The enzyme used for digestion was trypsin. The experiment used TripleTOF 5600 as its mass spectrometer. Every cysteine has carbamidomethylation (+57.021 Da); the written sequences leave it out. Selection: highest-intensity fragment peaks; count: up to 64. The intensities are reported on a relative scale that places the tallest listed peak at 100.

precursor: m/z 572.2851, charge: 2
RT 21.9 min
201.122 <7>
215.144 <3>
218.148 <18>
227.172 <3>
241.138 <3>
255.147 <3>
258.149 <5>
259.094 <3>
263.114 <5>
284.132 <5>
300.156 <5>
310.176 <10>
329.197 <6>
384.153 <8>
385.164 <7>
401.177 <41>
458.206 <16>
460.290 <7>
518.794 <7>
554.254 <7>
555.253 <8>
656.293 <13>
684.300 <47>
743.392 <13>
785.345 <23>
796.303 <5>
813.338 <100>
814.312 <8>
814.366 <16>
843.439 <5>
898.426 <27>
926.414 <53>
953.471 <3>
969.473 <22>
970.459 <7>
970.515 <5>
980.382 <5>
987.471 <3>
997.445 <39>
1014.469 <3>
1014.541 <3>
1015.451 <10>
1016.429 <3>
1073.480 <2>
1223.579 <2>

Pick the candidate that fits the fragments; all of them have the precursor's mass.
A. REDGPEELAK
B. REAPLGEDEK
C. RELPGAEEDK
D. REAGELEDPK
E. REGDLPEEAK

It's A: REDGPEELAK. Matched b and y fragment ions: 10 for A, 2 for B, 2 for C, 2 for D and 5 for E.

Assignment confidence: firm, 99%
Ion assignments: 813.338 [b(7)] | 926.414 [b(8)] | 684.300 [b(6)] | 401.177 [b(3)] | 997.445 [b(9)] | 898.426 [a(8)] | 785.345 [a(7)] | 218.148 [y(2)] | 458.206 [b(4)] | 743.392 [y(7)] | 384.153 [b(3)-NH3] | 555.253 [b(5)] | 201.122 [y(2)-NH3] | 796.303 [b(7)-NH3] | 259.094 [internal EE] | 987.471 [y(9)]